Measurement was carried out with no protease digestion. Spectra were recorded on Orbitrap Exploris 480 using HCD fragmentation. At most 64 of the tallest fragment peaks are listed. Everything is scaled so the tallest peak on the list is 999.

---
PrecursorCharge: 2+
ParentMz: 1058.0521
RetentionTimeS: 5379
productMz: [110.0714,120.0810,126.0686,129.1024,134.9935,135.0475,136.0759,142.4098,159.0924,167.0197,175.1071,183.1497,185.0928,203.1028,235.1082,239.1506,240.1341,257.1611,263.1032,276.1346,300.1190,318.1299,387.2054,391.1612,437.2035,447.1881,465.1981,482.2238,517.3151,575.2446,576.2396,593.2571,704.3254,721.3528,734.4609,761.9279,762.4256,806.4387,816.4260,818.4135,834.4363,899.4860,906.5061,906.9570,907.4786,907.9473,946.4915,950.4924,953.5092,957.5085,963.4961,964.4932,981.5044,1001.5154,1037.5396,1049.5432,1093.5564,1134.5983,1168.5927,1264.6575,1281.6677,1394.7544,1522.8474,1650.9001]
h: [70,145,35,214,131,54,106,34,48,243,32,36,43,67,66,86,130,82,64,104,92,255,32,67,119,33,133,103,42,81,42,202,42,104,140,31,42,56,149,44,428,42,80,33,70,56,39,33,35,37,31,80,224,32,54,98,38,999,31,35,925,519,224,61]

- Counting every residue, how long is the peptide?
  18 residues long.

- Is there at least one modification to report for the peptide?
  Negative.

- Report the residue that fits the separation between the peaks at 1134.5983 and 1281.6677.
  Here the gap is 147.0694, a match for phenylalanine (F) with its residue mass of 147.0684.

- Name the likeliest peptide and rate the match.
  TTDFQKIFPMGDRLYIGL (near certain, 99%)

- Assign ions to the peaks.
  y6: 734.4609
y8 +GD: 906.5061
y9 +M: 1037.5396
y10 +P: 1134.5983
y11 +F: 1281.6677
y12 +I: 1394.7544
y13 +K: 1522.8474
y13++: 761.9279
y14 +Q: 1650.9001
y15++ +F: 899.4860
b2 +TT: 203.1028
b3 +D: 318.1299
b4 +F: 465.1981
b5 +Q: 593.2571
b6 +K: 721.3528
b7 +I: 834.4363
b8 +F: 981.5044
b2-H2O: 185.0928
b3-H2O: 300.1190
b4-H2O: 447.1881
b5-H2O: 575.2446
b6-NH3: 704.3254
b7-H2O: 816.4260
b8-H2O: 963.4961
a2: 175.1071
a4: 437.2035
a7: 806.4387
a8: 953.5092
parent-NH3++: 1049.5432
int(DF-CO): 235.1082
int(QK): 257.1611
int(DF): 263.1032
int(FQ): 276.1346
int(DFQ): 391.1612
int(FQKI): 517.3151
immonium F: 120.0810
immonium Y: 136.0759
y13++ M+1: 762.4256

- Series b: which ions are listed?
  b2, b3, b4, b5, b6, b7 and b8.

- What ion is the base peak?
  The peak at m/z 1134.5983 is the ion y10, which here means the last 10 residues (PMGDRLYIGL), charge 1+.

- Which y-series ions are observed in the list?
  y6, y8, y9, y10, y11, y12, y13, y14 and y15.

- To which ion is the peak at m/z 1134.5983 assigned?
  The ion y10 accounts for m/z 1134.5983: the last 10 residues (PMGDRLYIGL), charge 1+.